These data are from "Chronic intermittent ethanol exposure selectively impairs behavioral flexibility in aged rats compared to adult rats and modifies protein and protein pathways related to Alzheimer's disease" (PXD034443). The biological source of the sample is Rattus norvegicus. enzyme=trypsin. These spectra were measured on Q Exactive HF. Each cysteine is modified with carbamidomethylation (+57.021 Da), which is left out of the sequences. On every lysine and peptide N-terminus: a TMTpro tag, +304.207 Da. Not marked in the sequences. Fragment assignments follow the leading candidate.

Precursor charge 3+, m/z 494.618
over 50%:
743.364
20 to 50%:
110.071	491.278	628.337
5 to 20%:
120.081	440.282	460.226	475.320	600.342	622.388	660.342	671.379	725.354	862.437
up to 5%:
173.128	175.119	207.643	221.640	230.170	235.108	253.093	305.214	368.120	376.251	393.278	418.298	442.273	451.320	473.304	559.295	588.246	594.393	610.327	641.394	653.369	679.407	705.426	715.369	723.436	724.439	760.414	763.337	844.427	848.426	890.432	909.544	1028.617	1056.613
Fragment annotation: y1 +R = 175.119; y4 +GNN = 460.226; y5 +V = 559.295; y6 +T = 660.342; b1 +L = 418.298; b2 +G = 475.320; b3 +F = 622.388; b4 +T = 723.436; b4-H2O = 705.426; a3 = 594.393; F immonium = 120.081; intact tag = 305.214
Proposed sequence: LGFTVTVGNNR, 99%
Monoisotopic mass: 1480.8323 Da; Bonds covered: 8 of 10; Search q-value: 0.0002; Protein match: Tripeptidyl-peptidase 2 (Tpp2, Q64560); Species: Rattus norvegicus; Precursor neutral mass: 1480.832 Da